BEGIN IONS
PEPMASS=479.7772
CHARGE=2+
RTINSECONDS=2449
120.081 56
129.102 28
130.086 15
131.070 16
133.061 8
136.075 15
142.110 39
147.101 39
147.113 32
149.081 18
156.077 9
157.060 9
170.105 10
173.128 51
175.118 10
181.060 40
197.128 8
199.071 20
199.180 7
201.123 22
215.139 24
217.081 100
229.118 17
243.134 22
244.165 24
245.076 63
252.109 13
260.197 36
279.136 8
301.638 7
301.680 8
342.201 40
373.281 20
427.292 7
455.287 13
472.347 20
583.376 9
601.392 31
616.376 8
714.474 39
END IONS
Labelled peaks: {"129.102": "y1-H2O", "130.086": "y1-NH3", "147.113": "y1", "217.081": "a2", "245.076": "b2", "260.197": "y2", "342.201": "int LEV", "373.281": "y3", "455.287": "int LEVI", "472.347": "y4", "583.376": "y5-H2O", "601.392": "y5", "714.474": "y6"}
Candidates:
1) DELEVILK (secure)
Modified residues: none | Chemical formula: C43H75N9O15 | Monoisotopic mass: 957.5383 Da | Precursor error: +1.7 ppm | Matched intensity: 46% | Backbone bonds with an ion: 6 of 7 | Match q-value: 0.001 | Neutral mass: 957.540 Da

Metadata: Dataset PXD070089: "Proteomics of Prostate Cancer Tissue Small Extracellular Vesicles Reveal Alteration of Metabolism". The sample was taken from Mus musculus. Recorded for this sample: material: prostate tissue small extracellular vesicles; extract: ultracentrifugation with iodixanol density cushion. Peptides were produced with trypsin as the protease. MS/MS on Q Exactive HF, fragmentation by HCD.